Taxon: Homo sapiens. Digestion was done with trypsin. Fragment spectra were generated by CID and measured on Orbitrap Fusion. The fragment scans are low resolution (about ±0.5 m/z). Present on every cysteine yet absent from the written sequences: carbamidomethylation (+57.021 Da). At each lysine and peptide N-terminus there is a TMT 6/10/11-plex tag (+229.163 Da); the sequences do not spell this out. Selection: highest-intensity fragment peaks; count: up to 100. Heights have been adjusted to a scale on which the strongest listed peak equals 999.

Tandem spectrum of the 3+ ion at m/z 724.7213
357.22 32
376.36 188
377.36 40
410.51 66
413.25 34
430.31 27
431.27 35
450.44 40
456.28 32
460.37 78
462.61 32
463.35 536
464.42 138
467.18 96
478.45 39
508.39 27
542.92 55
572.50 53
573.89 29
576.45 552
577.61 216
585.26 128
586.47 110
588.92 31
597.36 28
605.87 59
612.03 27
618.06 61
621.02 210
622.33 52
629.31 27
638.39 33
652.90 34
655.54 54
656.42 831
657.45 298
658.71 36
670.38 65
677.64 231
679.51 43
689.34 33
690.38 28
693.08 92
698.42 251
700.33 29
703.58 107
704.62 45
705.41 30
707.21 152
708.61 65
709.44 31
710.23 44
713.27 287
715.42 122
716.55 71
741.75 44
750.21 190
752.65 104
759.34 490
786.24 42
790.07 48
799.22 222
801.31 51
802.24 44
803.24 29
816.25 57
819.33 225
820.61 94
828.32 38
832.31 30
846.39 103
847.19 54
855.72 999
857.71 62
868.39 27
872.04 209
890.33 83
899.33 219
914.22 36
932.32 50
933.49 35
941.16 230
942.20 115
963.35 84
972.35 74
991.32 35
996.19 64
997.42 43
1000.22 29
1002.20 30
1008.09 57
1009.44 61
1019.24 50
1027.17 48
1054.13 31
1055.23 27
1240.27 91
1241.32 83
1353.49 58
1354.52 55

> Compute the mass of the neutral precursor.
2171.142 Da; that is (m/z − 1.00728) times 3.

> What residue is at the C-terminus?
Lysine, K.

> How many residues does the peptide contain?
15 residues in total.

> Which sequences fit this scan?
{"TEPVPDQDELDQLSK": "99%"}

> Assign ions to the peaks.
[(376.36, "y1"), (463.35, "y2"), (576.45, "y3"), (588.92, "y8^2+"), (652.90, "y9^2+"), (759.34, "y11^2+"), (460.37, "b2"), (656.42, "b4"), (621.02, "b9^2+"), (677.64, "b10^2+"), (799.22, "b12^2+"), (855.72, "b13^2+"), (899.33, "b14^2+"), (638.39, "b4-H2O"), (846.39, "b13-H2O^2+"), (377.36, "y1 isotope"), (464.42, "y2 isotope"), (577.61, "y3 isotope"), (657.45, "b4 isotope")]

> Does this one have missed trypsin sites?
Count: 0.

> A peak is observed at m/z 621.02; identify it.
The ion at m/z 621.02 is b9^2+, corresponding to the first 9 residues (TEPVPDQDE), charge 2+.